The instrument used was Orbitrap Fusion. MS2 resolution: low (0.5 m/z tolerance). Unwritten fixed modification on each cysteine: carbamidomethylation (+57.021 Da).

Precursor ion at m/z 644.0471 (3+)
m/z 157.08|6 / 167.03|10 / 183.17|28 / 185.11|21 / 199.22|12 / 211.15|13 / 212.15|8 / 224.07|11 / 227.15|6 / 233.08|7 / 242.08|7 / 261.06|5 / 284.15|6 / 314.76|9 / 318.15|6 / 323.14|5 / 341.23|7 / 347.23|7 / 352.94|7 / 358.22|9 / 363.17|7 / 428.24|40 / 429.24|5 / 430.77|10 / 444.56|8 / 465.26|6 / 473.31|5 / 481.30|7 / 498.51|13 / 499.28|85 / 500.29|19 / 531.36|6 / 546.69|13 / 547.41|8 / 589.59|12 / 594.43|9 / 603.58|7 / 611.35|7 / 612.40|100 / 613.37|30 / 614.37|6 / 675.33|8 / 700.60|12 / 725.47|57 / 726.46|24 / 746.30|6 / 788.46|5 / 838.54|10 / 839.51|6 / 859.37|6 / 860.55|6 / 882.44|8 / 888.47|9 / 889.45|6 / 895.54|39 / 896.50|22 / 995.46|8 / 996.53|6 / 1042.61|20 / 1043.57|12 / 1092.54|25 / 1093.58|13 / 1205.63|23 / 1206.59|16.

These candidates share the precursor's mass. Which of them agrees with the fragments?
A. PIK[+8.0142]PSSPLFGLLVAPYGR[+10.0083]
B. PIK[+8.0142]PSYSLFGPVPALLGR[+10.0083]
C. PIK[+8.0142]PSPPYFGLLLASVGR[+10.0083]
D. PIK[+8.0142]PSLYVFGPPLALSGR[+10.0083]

PIK[+8.0142]PSPPYFGLLLASVGR[+10.0083], listed as C.

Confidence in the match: 99%
Peak assignments: y1-H2O at 167.03; a2 at 183.17; y1 at 185.11; b2 at 211.15; y2-H2O at 224.07; y2 at 242.08; b6^2+ at 314.76; y3-H2O at 323.14; y3 at 341.23; b3 at 347.23; y4 at 428.24; y4 M+1 at 429.24; y5-H2O at 481.30; y5 at 499.28; y5 M+1 at 500.29; b5 at 531.36; b10^2+ at 546.69; b6-NH3 at 611.35; y6 at 612.40; y6 M+1 at 613.37; y13^2+ at 700.60; y7 or b7 at 725.47; y8 at 838.54; y8 M+1 at 839.51; b8 at 888.47; b8 M+1 at 889.45; y9 at 895.54; y9 M+1 at 896.50; y10 at 1042.61; y10 M+1 at 1043.57; b10 at 1092.54; b10 M+1 at 1093.58; b11 or y11 at 1205.63